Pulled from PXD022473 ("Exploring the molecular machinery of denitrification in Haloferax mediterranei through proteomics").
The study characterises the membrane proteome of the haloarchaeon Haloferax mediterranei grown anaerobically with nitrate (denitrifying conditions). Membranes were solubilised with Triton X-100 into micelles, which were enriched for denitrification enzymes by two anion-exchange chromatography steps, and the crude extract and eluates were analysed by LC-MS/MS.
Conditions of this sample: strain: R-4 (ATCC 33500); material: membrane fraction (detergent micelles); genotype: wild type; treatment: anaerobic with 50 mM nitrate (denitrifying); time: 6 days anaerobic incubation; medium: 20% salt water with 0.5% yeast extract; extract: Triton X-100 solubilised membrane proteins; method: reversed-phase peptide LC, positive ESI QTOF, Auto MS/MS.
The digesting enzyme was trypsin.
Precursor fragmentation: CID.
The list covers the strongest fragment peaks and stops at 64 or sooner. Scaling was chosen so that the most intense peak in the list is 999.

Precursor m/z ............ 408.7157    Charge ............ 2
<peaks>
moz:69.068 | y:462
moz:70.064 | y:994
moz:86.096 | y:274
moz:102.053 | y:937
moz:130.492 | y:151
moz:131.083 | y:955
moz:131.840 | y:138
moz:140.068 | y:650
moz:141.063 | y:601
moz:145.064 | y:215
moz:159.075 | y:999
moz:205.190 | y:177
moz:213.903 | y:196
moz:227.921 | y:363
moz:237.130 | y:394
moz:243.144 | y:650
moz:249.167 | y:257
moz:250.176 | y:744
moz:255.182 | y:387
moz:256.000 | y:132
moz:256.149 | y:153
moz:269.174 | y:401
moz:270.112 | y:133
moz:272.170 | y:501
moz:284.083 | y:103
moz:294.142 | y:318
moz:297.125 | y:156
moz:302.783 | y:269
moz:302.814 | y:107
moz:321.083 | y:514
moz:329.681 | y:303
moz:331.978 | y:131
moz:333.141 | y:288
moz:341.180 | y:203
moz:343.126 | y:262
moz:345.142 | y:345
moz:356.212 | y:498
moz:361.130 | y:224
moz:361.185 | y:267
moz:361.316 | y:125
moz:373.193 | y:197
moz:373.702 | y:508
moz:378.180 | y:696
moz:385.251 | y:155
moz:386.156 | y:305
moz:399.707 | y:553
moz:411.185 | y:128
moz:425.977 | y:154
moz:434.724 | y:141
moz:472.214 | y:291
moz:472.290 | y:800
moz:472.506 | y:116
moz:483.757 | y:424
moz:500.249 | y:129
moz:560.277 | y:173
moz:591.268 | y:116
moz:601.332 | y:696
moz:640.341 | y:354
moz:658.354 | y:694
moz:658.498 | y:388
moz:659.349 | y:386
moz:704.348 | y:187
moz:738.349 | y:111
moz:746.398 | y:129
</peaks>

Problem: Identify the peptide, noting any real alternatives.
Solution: ASGESIPR
Est. probability: 0.99
Other candidates: none

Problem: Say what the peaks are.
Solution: 159.075 b2, 70.064 imm(P), 131.083 a2, 472.290 y4, 601.332 y5, 658.354 y6, 141.063 b2-H2O, 399.707 p-H2O++, 272.170 y2, 640.341 y6-H2O, 345.142 b4, 329.681 y6++, 86.096 imm(L/I), 373.193 y7++

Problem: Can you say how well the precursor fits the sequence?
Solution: The calculated m/z is 408.7141, so the error is +3.8 ppm.

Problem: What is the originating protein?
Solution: Short chain fatty acids transporter (atoE, I3R0K8), residues 426 to 433.

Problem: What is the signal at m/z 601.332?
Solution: m/z 601.332 = y5; the last 5 residues (ESIPR), charge 1+.